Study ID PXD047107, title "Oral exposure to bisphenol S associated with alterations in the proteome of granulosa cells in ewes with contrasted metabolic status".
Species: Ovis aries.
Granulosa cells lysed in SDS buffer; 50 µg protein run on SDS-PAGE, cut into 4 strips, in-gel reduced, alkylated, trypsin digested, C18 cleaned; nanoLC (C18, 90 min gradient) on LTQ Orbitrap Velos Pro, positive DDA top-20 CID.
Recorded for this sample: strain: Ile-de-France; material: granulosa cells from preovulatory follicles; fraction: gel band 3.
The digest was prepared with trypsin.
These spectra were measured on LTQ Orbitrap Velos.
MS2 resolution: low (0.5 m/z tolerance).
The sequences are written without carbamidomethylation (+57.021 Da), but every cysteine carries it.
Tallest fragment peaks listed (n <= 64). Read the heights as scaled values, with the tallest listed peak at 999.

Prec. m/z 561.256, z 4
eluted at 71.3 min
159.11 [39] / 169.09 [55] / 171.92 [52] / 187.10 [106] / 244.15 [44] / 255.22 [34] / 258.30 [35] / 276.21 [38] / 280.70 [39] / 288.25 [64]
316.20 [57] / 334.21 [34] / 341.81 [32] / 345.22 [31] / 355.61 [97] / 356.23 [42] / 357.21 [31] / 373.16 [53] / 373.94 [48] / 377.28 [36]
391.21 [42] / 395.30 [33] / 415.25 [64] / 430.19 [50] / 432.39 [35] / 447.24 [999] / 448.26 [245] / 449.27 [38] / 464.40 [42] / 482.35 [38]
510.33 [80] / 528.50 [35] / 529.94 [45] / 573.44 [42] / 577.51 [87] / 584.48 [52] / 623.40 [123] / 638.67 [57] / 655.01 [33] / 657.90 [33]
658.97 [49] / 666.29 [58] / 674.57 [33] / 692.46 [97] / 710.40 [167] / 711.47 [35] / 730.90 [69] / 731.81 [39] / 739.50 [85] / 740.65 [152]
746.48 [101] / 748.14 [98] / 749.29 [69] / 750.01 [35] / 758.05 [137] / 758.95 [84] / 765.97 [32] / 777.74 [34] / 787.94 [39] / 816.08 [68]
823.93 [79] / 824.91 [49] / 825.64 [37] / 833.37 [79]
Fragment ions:
mz,ion
447.24,y4
448.26,y4 M+1
710.40,b7-H2O
758.05,y13^2
623.40,b6-H2O
187.10,b2
746.48,y6
510.33,b5-H2O
169.09,b2-H2O
391.21,b4
276.21,y2
711.47,b7-H2O M+1
334.21,b3
Best match: EGFGHLSPTGNTEFWLGNEK + a sodium ion in place of a proton (+21.982 Da) (site open) (confidence 0.90)